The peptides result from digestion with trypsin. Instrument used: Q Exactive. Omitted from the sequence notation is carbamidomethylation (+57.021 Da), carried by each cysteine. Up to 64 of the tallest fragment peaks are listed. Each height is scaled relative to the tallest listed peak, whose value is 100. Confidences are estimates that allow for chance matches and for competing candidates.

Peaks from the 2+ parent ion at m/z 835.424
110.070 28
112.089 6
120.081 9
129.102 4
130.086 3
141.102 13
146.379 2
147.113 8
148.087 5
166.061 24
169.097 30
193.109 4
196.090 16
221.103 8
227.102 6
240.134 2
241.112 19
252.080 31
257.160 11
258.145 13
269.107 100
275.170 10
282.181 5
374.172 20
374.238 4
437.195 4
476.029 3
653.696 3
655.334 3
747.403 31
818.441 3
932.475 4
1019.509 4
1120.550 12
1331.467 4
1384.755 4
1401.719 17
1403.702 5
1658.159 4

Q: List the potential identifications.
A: {"MHPAITSNAPEFVQK": "99%"}

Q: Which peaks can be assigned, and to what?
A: H immonium at 110.070; F immonium at 120.081; y1-H2O at 129.102; y1-NH3 at 130.086; internal PA-CO at 141.102; y1 at 147.113; internal PA at 169.097; internal PE at 227.102; a2 at 241.112; y2-H2O at 257.160; y2-NH3 at 258.145; b2 at 269.107; y2 at 275.170; internal PAI at 282.181; internal PEF at 374.172; y3 at 374.238; b4 at 437.195; y6 at 747.403; y7 at 818.441; y8 at 932.475; y9 at 1019.509; y10 at 1120.550; y13 at 1401.719

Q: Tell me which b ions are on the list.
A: b2 and b4.